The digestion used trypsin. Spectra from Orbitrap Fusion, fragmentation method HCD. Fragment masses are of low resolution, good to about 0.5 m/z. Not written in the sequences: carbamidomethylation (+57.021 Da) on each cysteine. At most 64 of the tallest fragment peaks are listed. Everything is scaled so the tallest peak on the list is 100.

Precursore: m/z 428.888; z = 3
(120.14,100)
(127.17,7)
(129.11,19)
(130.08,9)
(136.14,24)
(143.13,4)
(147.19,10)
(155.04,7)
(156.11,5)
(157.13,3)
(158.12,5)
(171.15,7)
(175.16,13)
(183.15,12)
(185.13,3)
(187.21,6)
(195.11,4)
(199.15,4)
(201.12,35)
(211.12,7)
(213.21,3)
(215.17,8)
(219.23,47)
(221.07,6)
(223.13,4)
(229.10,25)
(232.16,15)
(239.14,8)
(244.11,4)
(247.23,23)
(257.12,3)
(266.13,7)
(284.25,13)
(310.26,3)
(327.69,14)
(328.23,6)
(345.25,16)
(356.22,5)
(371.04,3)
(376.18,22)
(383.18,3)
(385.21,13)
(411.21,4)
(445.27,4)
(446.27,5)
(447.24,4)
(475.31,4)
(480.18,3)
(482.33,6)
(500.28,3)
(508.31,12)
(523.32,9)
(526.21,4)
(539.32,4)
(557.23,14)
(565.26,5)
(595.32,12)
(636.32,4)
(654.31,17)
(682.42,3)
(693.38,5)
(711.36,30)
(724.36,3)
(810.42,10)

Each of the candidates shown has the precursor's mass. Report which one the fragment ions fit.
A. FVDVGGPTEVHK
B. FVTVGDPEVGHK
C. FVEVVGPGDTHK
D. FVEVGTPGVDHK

Candidate C. Compare the matched b and y ions: 5 for A, 6 for B, 13 for C and 6 for D.

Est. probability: 99%
Peak assignments: {"120.14": "imm F", "219.23": "a2", "711.36": "y7", "229.10": "b2-H2O", "247.23": "b2", "376.18": "b3", "129.11": "y1-H2O", "654.31": "y6", "557.23": "y5", "327.69": "y6^2", "284.25": "y2", "385.21": "y3", "810.42": "y8", "147.19": "y1", "266.13": "y2-H2O", "693.38": "y7-H2O", "636.32": "y6-H2O", "475.31": "b4", "500.28": "y4"}